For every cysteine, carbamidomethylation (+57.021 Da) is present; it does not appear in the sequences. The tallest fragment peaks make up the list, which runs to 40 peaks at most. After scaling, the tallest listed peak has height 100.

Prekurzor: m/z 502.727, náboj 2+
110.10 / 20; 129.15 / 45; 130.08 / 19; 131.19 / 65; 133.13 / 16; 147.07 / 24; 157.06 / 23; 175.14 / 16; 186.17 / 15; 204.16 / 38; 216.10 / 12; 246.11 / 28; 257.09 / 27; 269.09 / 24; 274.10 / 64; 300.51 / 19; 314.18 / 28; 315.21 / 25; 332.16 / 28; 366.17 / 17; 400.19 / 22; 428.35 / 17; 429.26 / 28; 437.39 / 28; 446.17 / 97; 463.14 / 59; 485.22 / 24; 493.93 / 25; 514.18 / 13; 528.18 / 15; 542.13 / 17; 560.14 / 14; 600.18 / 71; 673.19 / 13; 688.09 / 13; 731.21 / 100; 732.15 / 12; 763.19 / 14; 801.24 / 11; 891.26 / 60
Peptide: LCMHMQGK (prob. 99%)
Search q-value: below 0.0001
Observed mass: 1003.439 Da
What each peak is:
110.10 / 20 imm H; 129.15 / 45 unknown; 130.08 / 19 unknown; 131.19 / 65 unknown; 133.13 / 16 unknown; 147.07 / 24 y(1); 157.06 / 23 unknown; 175.14 / 16 unknown; 186.17 / 15 unknown; 204.16 / 38 y(2); 216.10 / 12 unknown; 246.11 / 28 a(2); 257.09 / 27 unknown; 269.09 / 24 unknown; 274.10 / 64 b(2); 300.51 / 19 y(5)(2+); 314.18 / 28 y(3)-H2O; 315.21 / 25 unknown; 332.16 / 28 y(3); 366.17 / 17 y(6)(2+); 400.19 / 22 unknown; 428.35 / 17 unknown; 429.26 / 28 unknown; 437.39 / 28 unknown; 446.17 / 97 y(7)(2+); 463.14 / 59 y(4); 485.22 / 24 unknown; 493.93 / 25 precursor-H2O(2+); 514.18 / 13 a(4); 528.18 / 15 unknown; 542.13 / 17 b(4); 560.14 / 14 unknown; 600.18 / 71 y(5); 673.19 / 13 b(5); 688.09 / 13 unknown; 731.21 / 100 y(6); 732.15 / 12 y(6) iso1; 763.19 / 14 unknown; 801.24 / 11 b(6); 891.26 / 60 y(7)

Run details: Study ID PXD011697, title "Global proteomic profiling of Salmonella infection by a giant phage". Taxon: Salmonella phage SPN3US. The digestion used trypsin. Tandem mass spectra were obtained on Orbitrap Fusion Lumos. The fragment scans are low resolution (about ±0.5 m/z).